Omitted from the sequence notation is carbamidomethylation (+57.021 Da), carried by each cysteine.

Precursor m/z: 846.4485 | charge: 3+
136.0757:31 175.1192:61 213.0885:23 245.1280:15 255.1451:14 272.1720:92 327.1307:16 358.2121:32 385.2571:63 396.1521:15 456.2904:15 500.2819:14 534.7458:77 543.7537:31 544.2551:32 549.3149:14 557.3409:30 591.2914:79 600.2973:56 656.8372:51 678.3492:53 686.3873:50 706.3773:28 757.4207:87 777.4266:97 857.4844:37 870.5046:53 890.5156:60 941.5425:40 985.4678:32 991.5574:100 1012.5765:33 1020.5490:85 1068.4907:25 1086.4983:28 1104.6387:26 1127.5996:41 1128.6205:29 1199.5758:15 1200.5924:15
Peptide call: KSVGQPFLYPDNSLTLVENFLR
Conf.: high, 90%
Other possibilities: none found
PTMs: none; Chemical formula: C117H181N29O34; Precursor error: -3.5 ppm; Matched intensity: 37%; Bond coverage: 10 of 21; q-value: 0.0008; Stretches of unproven order: K1-Q5, P6-L8, P10-S13, N19-L21
Ion assignments:
991.56 → y8
777.43 → y6
1020.55 → b9
175.12 → y1
890.52 → y7
678.35 → y5
857.48 → b8
358.21 → internal-PFL
136.08 → imm Y
1104.64 → y9
327.13 → internal-PDN
549.31 → y4
500.28 → b5

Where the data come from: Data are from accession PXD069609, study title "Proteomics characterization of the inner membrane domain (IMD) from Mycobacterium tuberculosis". Organism(s): Mycobacterium tuberculosis TBR27. The peptides come from proteins digested with trypsin. The instrument was Q Exactive.